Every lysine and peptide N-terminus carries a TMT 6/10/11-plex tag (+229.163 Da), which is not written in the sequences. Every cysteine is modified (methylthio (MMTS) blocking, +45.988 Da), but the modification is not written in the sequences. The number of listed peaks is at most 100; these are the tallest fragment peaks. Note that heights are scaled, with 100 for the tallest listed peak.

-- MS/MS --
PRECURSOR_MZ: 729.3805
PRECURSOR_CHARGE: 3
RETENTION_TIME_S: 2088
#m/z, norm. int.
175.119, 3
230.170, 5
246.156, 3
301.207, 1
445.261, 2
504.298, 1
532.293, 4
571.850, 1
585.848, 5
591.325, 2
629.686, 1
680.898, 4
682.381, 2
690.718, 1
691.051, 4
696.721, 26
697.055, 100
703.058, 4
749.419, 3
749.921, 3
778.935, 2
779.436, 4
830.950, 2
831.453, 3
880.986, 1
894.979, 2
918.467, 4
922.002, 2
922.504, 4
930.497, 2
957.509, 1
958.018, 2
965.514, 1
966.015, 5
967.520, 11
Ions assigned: 175.119 = y1, 230.170 = cleaved tag, 246.156 = y2, 301.207 = b1, 445.261 = b3, 504.298 = a4, 532.293 = b4, 585.848 = b8^2, 591.325 = y5-98, 696.721 = prec-98^3, 749.419 = b11^2, 749.921 = b11^2 iso1, 778.935 = y12-98^2, 779.436 = y12-98^2 iso1, 830.950 = b12^2, 831.453 = b12^2 iso1, 918.467 = y8-98, 922.002 = b14-98^2
Rank 1: AGSSPPSKPTEYVT[Phospho]AR (98%)
Modifications: phosphorylation on T14 | Elemental formula: C87[13C]8H155N22[15N]2O32P | Theoretical neutral mass: 2185.1186 Da | Mass error: +0.5 ppm | Matched intensity: 33% | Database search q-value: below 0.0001 | Protein: Titin (Ttn, A2ASS6) | Location: 20961-20976 | Observed mass: 2185.120 Da | Stretches of unproven order: G2-S3, P5-K8, P9-E11, V13-T14

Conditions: The sample is from Mus musculus. Experimental condition: strain: C57BL/6J; material: quadriceps muscle; extract: TiO2 phosphopeptide enrichment (acetyl-lysine flow-through); sex: male; mixed groups: young, aged, aged + Corylin, pooled reference. Peptides were generated by digestion with trypsin. Mass spectrometer used: Orbitrap Fusion Lumos.